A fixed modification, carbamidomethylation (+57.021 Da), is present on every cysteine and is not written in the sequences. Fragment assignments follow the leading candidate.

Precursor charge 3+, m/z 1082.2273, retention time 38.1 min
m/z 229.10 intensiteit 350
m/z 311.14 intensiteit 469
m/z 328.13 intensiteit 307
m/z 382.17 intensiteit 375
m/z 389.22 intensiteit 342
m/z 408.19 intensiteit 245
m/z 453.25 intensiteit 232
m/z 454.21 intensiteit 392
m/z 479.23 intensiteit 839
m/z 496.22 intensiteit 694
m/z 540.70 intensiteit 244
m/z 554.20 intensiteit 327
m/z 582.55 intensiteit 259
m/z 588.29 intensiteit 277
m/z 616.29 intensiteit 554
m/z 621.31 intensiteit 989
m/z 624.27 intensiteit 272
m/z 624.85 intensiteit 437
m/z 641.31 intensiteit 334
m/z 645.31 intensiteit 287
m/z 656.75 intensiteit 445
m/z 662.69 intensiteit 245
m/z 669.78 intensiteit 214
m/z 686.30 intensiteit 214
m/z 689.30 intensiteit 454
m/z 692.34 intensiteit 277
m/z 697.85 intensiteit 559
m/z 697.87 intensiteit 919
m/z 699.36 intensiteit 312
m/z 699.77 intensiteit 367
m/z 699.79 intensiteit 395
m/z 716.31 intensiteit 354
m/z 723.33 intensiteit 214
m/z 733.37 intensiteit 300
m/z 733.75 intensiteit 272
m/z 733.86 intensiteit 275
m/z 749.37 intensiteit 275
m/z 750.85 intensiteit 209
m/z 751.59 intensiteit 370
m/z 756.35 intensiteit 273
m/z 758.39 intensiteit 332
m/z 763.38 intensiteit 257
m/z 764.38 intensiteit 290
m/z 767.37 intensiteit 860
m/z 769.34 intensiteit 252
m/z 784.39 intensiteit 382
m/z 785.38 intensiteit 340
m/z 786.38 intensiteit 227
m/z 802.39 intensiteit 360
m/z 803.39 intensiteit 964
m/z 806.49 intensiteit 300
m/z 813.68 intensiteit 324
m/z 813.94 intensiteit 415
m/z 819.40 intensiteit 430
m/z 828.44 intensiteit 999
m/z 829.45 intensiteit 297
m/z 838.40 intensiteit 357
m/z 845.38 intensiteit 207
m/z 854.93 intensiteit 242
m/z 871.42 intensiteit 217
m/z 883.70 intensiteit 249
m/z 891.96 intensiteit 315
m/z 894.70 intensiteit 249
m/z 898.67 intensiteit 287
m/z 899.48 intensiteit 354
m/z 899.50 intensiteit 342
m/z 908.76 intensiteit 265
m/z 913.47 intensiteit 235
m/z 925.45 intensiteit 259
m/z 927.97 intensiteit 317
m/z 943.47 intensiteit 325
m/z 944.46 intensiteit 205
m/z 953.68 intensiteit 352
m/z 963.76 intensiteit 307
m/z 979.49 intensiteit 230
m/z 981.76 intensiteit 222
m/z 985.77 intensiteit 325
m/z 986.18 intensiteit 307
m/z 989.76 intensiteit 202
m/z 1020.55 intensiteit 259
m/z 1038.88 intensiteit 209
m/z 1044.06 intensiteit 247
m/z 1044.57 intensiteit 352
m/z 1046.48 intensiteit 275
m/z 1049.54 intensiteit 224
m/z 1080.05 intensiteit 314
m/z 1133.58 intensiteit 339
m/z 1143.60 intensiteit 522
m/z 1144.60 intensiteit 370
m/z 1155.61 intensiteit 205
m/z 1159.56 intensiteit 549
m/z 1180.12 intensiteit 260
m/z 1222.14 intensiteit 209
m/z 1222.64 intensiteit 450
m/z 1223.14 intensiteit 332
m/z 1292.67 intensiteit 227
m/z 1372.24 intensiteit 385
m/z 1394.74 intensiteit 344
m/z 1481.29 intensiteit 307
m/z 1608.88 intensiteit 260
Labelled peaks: 828.44 y7 | 616.29 b6 | 1159.56 b13 | 1143.60 y27 2+ | 1222.64 y29 2+ | 819.40 b19 2+ | 784.39 b18 2+ or b8-H2O | 802.39 b8 | 899.48 y8 | 1044.57 y36 3+ | 1394.74 y15 | 389.22 y2 | 829.45 y7 M+1 | 588.29 a6 | 1044.06 y24 2+ | 854.93 b20 2+ | 871.42 b9-H2O or y31-H2O 3+ | 686.30 b7-NH3 | 1155.61 y12
Shortlist:
1. NLGSMLSVSAGAAPAPAAAAAAPAAGGAAAPAAEAK(gg)K (60%)
2. NLGSMLSVSAGAAPAPAAAAAAPAAGGAAAPAAEAKK(gg) (25%)
Source protein: 60S large subunit ribosomal protein P1 (A0A7L5NT36)

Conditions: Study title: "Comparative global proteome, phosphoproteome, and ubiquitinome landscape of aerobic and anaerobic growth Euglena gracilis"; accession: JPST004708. The specimen is from Euglena gracilis. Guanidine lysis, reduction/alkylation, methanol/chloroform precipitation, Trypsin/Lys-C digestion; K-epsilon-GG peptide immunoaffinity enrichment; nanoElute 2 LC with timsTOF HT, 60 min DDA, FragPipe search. The sample: strain: NIES-48; material: cells; treatment: aerobic; medium: nitrogen-free modified Cramer-Myers medium pH 3.5; extract: K-epsilon-GG ubiquitin remnant peptide enrichment; method: timsTOF HT, 60 min gradient, DDA. For digestion, trypsin was used. Low-resolution MS/MS; allow 0.5 m/z on fragment masses.